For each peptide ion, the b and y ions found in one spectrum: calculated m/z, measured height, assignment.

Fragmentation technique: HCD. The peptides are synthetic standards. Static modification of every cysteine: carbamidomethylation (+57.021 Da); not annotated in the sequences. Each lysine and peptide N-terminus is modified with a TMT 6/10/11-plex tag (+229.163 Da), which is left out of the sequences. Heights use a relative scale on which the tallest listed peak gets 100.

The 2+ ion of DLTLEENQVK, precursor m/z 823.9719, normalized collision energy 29
[345.197,49] b1
[376.276,100] y1
[458.281,48] b2
[475.344,34] y2
[559.329,32] b3
[603.403,12] y3
[672.413,54] b4
[717.446,52] y4
[801.456,63] b5
[846.488,58] y5
[930.498,59] b6
[975.531,51] y6
[1044.541,18] b7
[1088.615,45] y7
[1172.600,51] b8
[1189.663,57] y8
[1271.668,54] b9
[1302.747,39] y9

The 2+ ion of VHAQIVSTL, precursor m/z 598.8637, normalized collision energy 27
[132.102,1] y1
[233.150,11] y2
[320.182,7] y3
[333.200,40] b4²⁺
[389.742,100] b5²⁺
[419.250,3] y4
[439.276,75] b6²⁺
[466.298,3] b2
[482.793,29] b7²⁺
[532.334,1] y5
[533.316,5] b8²⁺
[537.335,4] b3
[665.393,12] b4
[778.477,17] b5
[877.546,22] b6
[964.578,8] b7

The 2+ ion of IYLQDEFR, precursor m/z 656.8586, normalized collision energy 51
[175.119,100] y1
[322.187,64] y2
[343.254,93] b1
[451.230,23] y3
[506.318,83] b2
[566.257,3] y4
[619.402,19] b3
[694.315,1] y5
[747.460,4] b4
[807.400,2] y6
[862.487,6] b5

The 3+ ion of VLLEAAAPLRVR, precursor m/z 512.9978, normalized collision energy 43
[175.119,42] y1
[215.648,2] y3²⁺
[274.187,10] y2
[320.716,34] y5²⁺
[329.239,44] b1
[356.235,17] y6²⁺
[391.753,10] y7²⁺
[427.272,35] y8²⁺
[430.288,3] y3
[442.323,77] b2
[491.793,7] y9²⁺
[543.373,5] y4
[548.335,8] y10²⁺
[555.407,69] b3
[604.877,18] y11²⁺
[632.403,9] b10²⁺
[640.425,37] y5
[681.937,1] b11²⁺
[684.449,100] b4
[711.462,13] y6
[755.486,55] b5
[782.500,10] y7
[826.524,22] b6
[853.537,10] y8
[897.561,6] b7
[982.579,8] y9
[1095.663,4] y10
[1208.747,2] y11